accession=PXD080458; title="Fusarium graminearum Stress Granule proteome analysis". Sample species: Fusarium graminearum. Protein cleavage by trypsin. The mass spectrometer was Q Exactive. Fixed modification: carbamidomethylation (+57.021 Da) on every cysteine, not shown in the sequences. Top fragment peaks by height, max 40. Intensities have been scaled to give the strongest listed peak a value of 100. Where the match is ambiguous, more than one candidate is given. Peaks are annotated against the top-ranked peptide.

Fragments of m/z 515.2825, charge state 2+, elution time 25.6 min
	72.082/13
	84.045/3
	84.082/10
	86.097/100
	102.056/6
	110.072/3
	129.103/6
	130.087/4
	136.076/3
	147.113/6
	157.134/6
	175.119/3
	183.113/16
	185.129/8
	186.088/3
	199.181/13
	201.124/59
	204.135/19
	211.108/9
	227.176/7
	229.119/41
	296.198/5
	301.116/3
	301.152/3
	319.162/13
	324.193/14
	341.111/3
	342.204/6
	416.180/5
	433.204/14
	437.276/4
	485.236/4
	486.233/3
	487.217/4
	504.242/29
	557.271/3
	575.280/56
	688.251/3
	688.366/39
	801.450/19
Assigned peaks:
147.11 → y1+ +K
204.14 → y2+ +G
319.16 → y3+ +D
433.20 → y4+ +N
504.24 → y5+ +A
575.28 → y6+ +A
688.37 → y7+ +L
801.45 → y8+ +I
229.12 → b2+ +EV
342.20 → b3+ +I
129.10 → y1-H2O+
130.09 → y1-NH3+
301.15 → y3-H2O+
416.18 → y4-NH3+
486.23 → y5-H2O+
487.22 → y5-NH3+
557.27 → y6-H2O+
211.11 → b2-H2O+
324.19 → b3-H2O+
437.28 → b4-H2O+
102.06 → a1+
201.12 → a2+
157.13 → internal LA-CO
185.13 → internal LA
186.09 → internal AN
199.18 → internal IL-CO
227.18 → internal IL
301.12 → internal AND
72.08 → V immonium
84.05 → E-H2O immonium
84.08 → K-NH3 immonium
86.10 → L/I immonium
Candidate sequences:
  EVILAANDGK (prob. 0.99)
PTMs: none; Formula: C44H76N12O16; Calculated monoisotopic mass: 1028.5502 Da; Error: +0.2 ppm; Matched intensity: 93%; Order taken from the database: E1-V2